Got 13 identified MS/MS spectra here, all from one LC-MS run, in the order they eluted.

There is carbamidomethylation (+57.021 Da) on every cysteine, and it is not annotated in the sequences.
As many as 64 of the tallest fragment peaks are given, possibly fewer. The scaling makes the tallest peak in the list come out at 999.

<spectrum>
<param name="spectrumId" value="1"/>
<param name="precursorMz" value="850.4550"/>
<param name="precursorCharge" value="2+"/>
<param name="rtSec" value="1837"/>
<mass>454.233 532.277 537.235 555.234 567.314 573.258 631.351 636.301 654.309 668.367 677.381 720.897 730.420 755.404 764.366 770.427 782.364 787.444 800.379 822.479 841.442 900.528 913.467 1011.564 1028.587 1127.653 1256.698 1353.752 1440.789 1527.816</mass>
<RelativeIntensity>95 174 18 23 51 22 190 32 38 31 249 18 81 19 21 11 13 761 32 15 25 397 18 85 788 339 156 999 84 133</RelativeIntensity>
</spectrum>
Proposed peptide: TASSPEVQIGVVGAGTAR [0.99]
Theoretical neutral mass: 1698.8901 Da
Fragment matches: int. PEVQ 454.233, int. PEVQI 567.314, b6 573.258, y7 631.351, b7-H2O 654.309, y14-H2O++ 668.367, y14++ 677.381, y15++ 720.897, y8 730.420, y16-H2O++ 755.404, b8-H2O 782.364, y9 787.444, b8 800.379, parent-H2O++ 841.442, y10 900.528, b9 913.467, y11-NH3 1011.564, y11 1028.587, y12 1127.653, y13 1256.698, y14 1353.752, y15 1440.789, y16 1527.816

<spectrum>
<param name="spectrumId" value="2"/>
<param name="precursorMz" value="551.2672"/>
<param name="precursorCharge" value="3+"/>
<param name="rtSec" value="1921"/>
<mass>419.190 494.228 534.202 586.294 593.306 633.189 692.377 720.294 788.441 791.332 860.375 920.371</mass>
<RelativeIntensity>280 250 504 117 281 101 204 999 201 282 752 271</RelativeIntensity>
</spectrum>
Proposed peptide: FKPVIM[Oxidation]EAWDEDR [0.90]
Theoretical neutral mass: 1650.7712 Da; Source protein: Ribosomal RNA small subunit methyltransferase G (At2g45990, A0A178W200); Position in protein: 100-112
Fragment matches: y3 419.190, y8++ 534.202, y5 720.294, y6 791.332, y7 920.371

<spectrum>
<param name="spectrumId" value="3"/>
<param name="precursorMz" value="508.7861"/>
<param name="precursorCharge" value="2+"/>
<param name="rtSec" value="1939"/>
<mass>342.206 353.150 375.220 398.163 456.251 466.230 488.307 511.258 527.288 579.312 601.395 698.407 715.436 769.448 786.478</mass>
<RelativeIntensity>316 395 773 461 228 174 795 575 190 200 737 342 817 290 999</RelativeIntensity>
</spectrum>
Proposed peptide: ETANLLDIK [0.99]
Theoretical neutral mass: 1015.5550 Da; Source protein: Nucleic acid-binding, OB-fold-like protein (F24G16.250, Q9M1X8); Position in protein: 104-112
Fragment matches: y3 375.220, b4-H2O 398.163, y4 488.307, b5-H2O 511.258, y5 601.395, y6-NH3 698.407, y6 715.436, y7-NH3 769.448, y7 786.478

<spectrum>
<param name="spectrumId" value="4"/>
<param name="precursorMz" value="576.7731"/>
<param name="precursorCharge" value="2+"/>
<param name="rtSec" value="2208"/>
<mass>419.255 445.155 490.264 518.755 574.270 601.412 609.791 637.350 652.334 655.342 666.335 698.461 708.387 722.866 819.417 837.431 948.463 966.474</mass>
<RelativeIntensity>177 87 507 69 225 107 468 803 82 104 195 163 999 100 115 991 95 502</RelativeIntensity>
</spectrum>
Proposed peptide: DAEEAFALMR [0.90]
Theoretical neutral mass: 1151.5281 Da
Fragment matches: b4 445.155, y5 637.350, y6 708.387, y7-H2O 819.417, y7 837.431, y8-H2O 948.463, y8 966.474

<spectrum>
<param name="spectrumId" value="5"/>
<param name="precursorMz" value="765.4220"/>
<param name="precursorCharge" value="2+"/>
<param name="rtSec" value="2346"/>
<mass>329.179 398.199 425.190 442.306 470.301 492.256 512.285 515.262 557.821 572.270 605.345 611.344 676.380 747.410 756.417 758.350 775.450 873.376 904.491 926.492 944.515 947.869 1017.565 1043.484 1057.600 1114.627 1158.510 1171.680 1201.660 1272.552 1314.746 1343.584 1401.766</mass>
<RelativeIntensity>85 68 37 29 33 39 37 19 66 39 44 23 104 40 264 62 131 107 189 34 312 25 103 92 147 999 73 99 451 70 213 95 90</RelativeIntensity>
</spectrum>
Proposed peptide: QSLSPLEVALYGPR [0.99]
Theoretical neutral mass: 1528.8249 Da
Fragment matches: b3 329.179, b4-H2O 398.199, y4 492.256, y10++ 557.821, y5 605.345, y6 676.380, parent-H2O++ 756.417, y7 775.450, y8 904.491, y9 1017.565, y10 1114.627, b11 1201.660, y12 1314.746, y13 1401.766

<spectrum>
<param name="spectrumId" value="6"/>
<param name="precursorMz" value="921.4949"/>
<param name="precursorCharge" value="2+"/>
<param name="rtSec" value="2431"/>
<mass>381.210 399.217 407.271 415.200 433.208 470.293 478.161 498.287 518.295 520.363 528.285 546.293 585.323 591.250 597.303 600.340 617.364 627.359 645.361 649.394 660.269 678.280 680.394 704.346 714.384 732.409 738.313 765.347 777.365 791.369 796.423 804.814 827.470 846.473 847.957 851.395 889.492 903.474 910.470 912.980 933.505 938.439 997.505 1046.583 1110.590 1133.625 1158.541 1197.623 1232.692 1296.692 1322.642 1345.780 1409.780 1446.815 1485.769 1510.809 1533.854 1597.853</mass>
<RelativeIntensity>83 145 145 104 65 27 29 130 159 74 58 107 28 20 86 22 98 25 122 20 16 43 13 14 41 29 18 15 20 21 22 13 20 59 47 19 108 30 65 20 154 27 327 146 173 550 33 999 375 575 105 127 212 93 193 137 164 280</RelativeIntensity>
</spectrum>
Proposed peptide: FPSTLVSLSNM[Oxidation]EIFIK [0.99]
Theoretical neutral mass: 1840.9645 Da
Fragment matches: y3 407.271, b4-H2O 415.200, b4 433.208, int. SNM[Oxidation]E 478.161, a5 518.295, b5-H2O 528.285, b5 546.293, int. PSTLVS 585.323, a6 617.364, b6-H2O 627.359, b6 645.361, y5 649.394, b7-H2O 714.384, y6 796.423, b8-H2O 827.470, y7-CH4SO 846.473, y15++ 847.957, parent-CH4SO++ 889.492, y7 910.470, parent-NH3++ 912.980, y8-CH4SO 933.505, y8 997.505, y9 1110.590, y10-CH4SO 1133.625, y10 1197.623, y11-CH4SO 1232.692, y11 1296.692, b12 1322.642, y12-CH4SO 1345.780, y12 1409.780, y13-CH4SO 1446.815, y13 1510.809, y14-CH4SO 1533.854, y14 1597.853

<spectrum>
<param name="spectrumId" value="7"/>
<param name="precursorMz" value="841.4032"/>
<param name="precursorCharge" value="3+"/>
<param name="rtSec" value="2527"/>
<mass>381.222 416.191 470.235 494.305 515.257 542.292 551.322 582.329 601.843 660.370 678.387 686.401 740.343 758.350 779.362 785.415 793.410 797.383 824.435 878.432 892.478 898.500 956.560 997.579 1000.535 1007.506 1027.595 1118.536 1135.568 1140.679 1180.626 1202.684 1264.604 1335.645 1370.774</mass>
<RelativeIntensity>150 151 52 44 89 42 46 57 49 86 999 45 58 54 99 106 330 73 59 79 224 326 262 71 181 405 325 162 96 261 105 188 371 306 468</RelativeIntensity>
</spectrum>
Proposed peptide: GGVMAVADGVSGWAEQDVDPSLFSK [0.90]
Theoretical neutral mass: 2521.1795 Da
Fragment matches: b5 416.191, y6-H2O 660.370, y6 678.387, b9-H2O 740.343, b9 758.350, y7 793.410, y8 892.478, y9 1007.506, y10-NH3 1118.536, y10 1135.568, y11 1264.604, y12 1335.645

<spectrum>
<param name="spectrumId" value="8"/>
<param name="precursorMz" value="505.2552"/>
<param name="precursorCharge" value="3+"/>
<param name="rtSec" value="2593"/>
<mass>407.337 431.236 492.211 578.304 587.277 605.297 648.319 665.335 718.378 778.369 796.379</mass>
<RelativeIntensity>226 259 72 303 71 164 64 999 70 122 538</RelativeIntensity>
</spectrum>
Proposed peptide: SGFIEALMSFQQR [0.90]
Theoretical neutral mass: 1512.7395 Da; Source protein: Dehydrodolichyl diphosphate synthase 2 (At5g58770, Q56Y11); Position in protein: 289-301
Fragment matches: y3 431.236, y4 578.304, b6-H2O 587.277, b6 605.297, y5-NH3 648.319, y5 665.335, b7 718.378, y6-H2O 778.369, y6 796.379

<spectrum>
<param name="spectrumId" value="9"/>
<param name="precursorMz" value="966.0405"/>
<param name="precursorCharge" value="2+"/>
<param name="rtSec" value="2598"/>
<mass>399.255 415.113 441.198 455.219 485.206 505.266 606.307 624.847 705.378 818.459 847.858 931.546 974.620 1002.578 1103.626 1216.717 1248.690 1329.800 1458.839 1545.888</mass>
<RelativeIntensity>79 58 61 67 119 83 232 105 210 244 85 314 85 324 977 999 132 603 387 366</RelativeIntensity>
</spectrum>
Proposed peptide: VSAQSELLTALLVTEAGTK [0.99]
Theoretical neutral mass: 1930.0623 Da
Fragment matches: b5-H2O 455.219, y5 505.266, y6 606.307, y7 705.378, y8 818.459, y9 931.546, y10 1002.578, y11 1103.626, y12 1216.717, y13 1329.800, y14 1458.839, y15 1545.888

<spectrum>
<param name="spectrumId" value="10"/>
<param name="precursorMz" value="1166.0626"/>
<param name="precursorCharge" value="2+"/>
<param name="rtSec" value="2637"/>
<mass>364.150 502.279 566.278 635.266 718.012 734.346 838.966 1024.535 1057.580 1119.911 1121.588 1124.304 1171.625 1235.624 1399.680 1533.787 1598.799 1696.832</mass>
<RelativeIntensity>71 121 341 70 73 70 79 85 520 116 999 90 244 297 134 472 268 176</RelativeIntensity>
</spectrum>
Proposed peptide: DGVSFEVAQYNPPFTLPFM[Oxidation]R [0.90]
Theoretical neutral mass: 2330.1042 Da
Fragment matches: int. SFE 364.150, y4-CH4SO 502.279, y4 566.278, b6 635.266, b7 734.346, y8 1024.535, y9-CH4SO 1057.580, y9 1121.588, y10-CH4SO 1171.625, y10 1235.624, y13-CH4SO 1533.787, y14 1696.832

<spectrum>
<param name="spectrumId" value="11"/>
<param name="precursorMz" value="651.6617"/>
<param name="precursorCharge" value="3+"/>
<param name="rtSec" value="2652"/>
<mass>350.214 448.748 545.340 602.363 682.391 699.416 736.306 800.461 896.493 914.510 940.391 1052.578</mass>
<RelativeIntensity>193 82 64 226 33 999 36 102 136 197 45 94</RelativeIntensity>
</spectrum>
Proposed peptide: WSFEWFGVNTPGSLAVR [0.90]
Theoretical neutral mass: 1951.9581 Da
Fragment matches: y7++ 350.214, y9-H2O++ 448.748, y5 545.340, y6 602.363, y7-NH3 682.391, y7 699.416, b5 736.306, y8 800.461, y9-H2O 896.493, y9 914.510, b7 940.391, y11-H2O 1052.578

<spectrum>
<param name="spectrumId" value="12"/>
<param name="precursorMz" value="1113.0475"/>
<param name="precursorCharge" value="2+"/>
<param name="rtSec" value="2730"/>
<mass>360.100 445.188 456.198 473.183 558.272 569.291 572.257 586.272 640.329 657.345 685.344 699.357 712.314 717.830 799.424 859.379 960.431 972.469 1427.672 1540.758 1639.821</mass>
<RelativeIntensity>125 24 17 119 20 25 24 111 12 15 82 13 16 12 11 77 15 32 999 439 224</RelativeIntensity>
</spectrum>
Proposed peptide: DEDLLVLPTDAAIFEDSSFK [0.90]
Theoretical neutral mass: 2224.0787 Da
Fragment matches: b3 360.100, b4 473.183, int. PTDAAI 569.291, b5 586.272, a6 657.345, b6 685.344, y6 712.314, y7 859.379, y8 972.469, y13 1427.672, y14 1540.758, y15 1639.821

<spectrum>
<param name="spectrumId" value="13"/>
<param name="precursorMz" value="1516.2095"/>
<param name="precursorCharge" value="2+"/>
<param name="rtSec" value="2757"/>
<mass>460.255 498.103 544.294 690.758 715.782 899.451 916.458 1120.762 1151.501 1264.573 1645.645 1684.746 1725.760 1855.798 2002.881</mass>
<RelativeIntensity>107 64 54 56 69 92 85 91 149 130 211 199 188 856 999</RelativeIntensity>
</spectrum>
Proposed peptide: ENIFANNLLFGNSGEFLGFDENEPTSR [0.90]
Theoretical neutral mass: 3030.3995 Da
Fragment matches: y4 460.255, b8 916.458, y10 1151.501, y11 1264.573, y15 1684.746, y17 1855.798, y18 2002.881

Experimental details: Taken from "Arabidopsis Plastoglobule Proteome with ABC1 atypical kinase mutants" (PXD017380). Sample source (organism): Arabidopsis thaliana. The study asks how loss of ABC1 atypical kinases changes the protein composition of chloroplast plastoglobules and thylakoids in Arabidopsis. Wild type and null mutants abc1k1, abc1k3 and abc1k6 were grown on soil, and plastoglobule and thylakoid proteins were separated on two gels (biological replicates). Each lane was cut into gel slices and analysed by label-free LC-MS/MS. Sample details: strain: Col-0; time: 2.5 weeks growth; medium: soil, 16 hour photoperiod. Digest: trypsin. Acquisition instrument: Q Exactive.